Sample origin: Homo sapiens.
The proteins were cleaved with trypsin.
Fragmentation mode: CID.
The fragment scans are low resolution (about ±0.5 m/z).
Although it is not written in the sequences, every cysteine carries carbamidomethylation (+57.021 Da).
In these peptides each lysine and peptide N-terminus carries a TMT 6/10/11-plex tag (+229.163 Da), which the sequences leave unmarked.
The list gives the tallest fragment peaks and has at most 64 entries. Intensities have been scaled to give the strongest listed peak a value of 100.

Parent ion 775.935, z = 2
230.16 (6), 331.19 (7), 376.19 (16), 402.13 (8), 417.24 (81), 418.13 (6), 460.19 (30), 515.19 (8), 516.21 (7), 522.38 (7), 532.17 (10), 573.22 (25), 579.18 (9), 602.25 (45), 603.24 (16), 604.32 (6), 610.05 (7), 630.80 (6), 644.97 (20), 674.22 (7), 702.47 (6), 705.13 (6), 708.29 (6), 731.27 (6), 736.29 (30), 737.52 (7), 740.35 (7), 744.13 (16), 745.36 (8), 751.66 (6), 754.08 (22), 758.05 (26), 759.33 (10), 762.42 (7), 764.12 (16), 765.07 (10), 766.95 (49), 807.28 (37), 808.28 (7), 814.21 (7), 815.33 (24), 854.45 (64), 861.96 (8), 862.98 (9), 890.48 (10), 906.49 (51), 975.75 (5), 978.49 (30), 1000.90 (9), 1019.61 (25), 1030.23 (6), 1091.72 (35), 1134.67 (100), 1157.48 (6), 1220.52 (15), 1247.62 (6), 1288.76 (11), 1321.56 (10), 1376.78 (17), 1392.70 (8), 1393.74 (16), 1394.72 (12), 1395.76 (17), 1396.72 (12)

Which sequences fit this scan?
TELYAVIDIER
Assignment confidence: 99%

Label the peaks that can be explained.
{"331.19": "b1+", "417.24": "y3+", "418.13": "y3+ isotope", "460.19": "b2+", "515.19": "y4-NH3+", "532.17": "y4+", "573.22": "b3+", "708.29": "a4+", "736.29": "b4+", "744.13": "y6+", "766.95": "parent-H2O++", "807.28": "b5+", "808.28": "b5+ isotope", "815.33": "y7+", "906.49": "b6+", "978.49": "y8+", "1019.61": "b7+", "1091.72": "y9+", "1134.67": "b8+", "1220.52": "y10+", "1247.62": "b9+", "1376.78": "b10+"}

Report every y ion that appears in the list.
y3, y4, y6, y7, y8, y9 and y10.

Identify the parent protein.
Fibroblast growth factor receptor substrate 2 (FRS2, Q8WU20), residues 468 to 478.

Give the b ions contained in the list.
b1, b2, b3, b4, b5, b6, b7, b8, b9 and b10.